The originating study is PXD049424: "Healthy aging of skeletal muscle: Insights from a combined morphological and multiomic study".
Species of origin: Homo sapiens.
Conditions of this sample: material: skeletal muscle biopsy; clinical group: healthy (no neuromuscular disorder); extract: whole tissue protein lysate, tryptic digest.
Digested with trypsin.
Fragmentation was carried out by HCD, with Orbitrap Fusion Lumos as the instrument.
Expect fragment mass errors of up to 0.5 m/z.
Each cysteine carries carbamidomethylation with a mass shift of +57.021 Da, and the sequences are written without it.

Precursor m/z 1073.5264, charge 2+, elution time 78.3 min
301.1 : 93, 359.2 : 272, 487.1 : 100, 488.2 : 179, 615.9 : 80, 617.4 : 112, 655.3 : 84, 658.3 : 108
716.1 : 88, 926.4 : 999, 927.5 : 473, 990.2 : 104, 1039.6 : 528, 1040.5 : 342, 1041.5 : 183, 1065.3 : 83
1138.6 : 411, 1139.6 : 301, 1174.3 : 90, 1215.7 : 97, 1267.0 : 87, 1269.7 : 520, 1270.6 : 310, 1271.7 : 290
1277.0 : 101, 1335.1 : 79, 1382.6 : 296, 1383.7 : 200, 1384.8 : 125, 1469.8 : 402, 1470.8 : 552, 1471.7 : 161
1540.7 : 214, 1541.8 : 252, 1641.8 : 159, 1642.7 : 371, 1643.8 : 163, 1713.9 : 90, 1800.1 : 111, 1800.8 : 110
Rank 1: GQ[+0.9840]CSATASLMVLPLVEEPSR (confidence 0.80)
Peak identities: y3 359.2 | b5-H2O 487.1 | y4 488.2 | y5 617.4 | y8 926.4 | y8 isotope 927.5 | y9 1039.6 | y9 isotope 1040.5 | prec-NH3(2+) 1065.3 | y10 1138.6 | y10 isotope 1139.6 | y11 1269.7 | y11 isotope 1270.6 | y12 1382.6 | y12 isotope 1383.7 | y13 1469.8 | y14 1540.7 | y14 isotope 1541.8 | y15 1641.8 | y17 1800.1